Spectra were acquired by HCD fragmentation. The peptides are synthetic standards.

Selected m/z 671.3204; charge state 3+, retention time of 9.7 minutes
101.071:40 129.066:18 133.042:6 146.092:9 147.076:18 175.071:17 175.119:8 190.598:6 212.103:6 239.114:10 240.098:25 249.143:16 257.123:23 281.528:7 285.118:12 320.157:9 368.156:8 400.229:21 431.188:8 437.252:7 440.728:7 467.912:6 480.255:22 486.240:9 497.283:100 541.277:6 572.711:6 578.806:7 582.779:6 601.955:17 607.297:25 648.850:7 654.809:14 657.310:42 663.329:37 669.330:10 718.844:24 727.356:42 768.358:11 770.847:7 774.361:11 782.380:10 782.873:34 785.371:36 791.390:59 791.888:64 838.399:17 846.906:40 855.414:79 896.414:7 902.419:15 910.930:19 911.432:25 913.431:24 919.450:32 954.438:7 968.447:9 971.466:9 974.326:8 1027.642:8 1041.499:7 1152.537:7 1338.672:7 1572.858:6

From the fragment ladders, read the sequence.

Given a precursor m/z of 671.3204 and a charge of 3+, the neutral mass equals 2010.939 Da.

y ions: C-terminus first, starting mass water plus a proton (19.018):
y1 175.119: +156.101 = R
y3 400.229: +225.110 = a gap that fits P + Q (order open)
y4 497.283: +97.054 = P
y5 657.310: +160.027 = C(+57.02)
y6 785.371: +128.061 = Q
y7 913.431: +128.060 = Q
y8 1041.499: +128.068 = Q
Remaining mass between the last y ion and MH+: 970.45 = residues not identified by this step

b-ion ladder, read starting at the N-terminus, from a single proton (1.007):
b2 175.071: +174.064 = perhaps S + S
b4 431.188: +256.117 = perhaps Q + Q
b? 971.466: +540.278 = residues not identified by this step

These singly charged ions give only part of the sequence: (174.064 Da)(256.117 Da)(540.278 Da)QQQC[Carbamidomethyl]P(225.110 Da)R.

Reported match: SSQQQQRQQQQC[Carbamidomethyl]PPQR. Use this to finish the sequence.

- SS: calculated 174.064, observed 174.064
- QQ: calculated 256.117, observed 256.117
- QQRQ: calculated 540.277, observed 540.278
- PQ: calculated 225.111, observed 225.110
The whole peptide comes to 2010.940 Da, against 2010.939 measured.

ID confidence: 0.99
Assignments:
101.07  Imm-Q
133.04  Imm-C(cam)
147.08  a2
175.07  b2
175.12  y1
249.14  y4^2
257.12  internal QQ
285.12  b3-H2O
400.23  y3
431.19  b4
480.26  y4-NH3
486.24  b8^2
497.28  y4
654.81  y10-NH3^2
657.31  y5
663.33  y10^2
718.84  y11-NH3^2
727.36  y11^2
782.87  y12-NH3^2
785.37  y6
791.39  y12^2
791.89  y12^2 isotope
846.91  y13-NH3^2
855.41  y13^2
896.41  y7-NH3
910.93  y14-NH3^2
911.43  y14-NH3^2 isotope
913.43  y7
919.45  y14^2
954.44  b8-NH3
971.47  b8
1041.50  y8